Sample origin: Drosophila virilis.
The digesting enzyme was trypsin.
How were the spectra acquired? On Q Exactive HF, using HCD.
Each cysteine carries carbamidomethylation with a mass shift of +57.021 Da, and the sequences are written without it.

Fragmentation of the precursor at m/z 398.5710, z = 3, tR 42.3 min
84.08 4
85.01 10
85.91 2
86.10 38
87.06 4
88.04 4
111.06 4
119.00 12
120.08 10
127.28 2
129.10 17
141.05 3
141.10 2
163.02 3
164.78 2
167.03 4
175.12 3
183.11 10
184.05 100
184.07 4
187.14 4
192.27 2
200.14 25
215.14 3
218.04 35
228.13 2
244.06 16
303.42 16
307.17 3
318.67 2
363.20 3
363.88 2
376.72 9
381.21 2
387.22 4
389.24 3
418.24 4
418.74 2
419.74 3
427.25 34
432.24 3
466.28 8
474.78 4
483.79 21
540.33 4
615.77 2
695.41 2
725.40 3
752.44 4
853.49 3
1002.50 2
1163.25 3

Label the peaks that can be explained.
| m/z | ion |
|---|---|
| 466.28 | y3 +YRK |
| 695.41 | y5 +TK |
| 752.44 | y6 +G |
| 376.72 | y6++ |
| 853.49 | y7 +T |
| 427.25 | y7++ |
| 483.79 | y8++ +L |
| 540.33 | y9++ +L |
| 228.13 | b2 +NL |
| 129.10 | y1-H2O |
| 418.24 | y7-H2O++ |
| 418.74 | y7-NH3++ |
| 474.78 | y8-H2O++ |
| 87.06 | a1 |
| 200.14 | a2 |
| 84.08 | K-NH3 immonium |
| 86.10 | L/I immonium |

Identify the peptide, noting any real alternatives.
- NLLTGTKYRK: almost certain, 99%

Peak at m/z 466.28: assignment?
The peak at m/z 466.28 is y3: the last 3 residues (YRK), charge 1+.